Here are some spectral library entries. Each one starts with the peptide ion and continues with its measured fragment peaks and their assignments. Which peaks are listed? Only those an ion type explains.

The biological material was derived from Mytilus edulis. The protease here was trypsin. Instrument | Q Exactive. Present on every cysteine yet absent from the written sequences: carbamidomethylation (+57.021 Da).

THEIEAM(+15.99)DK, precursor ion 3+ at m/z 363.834
(84.045, 34) (imm E-H2O)
(84.081, 84) (imm K-NH3)
(86.097, 33) (imm L/I)
(102.055, 33) (imm E)
(110.071, 100) (imm H)
(129.102, 39) (y1-H2O)
(130.086, 34) (y1-NH3)
(147.113, 28) (y1)
(221.103, 15) (b2-H2O)
(239.113, 44) (b2)
(262.139, 17) (y2)
(350.146, 7) (b3-H2O)
(368.156, 58) (b3)
(409.175, 11) (y3)
(416.213, 18) (y4-CH4SO)
(480.211, 17) (y4)
(481.240, 12) (b4)
(591.243, 12) (y5-H2O)
Estimated confidence: 0.99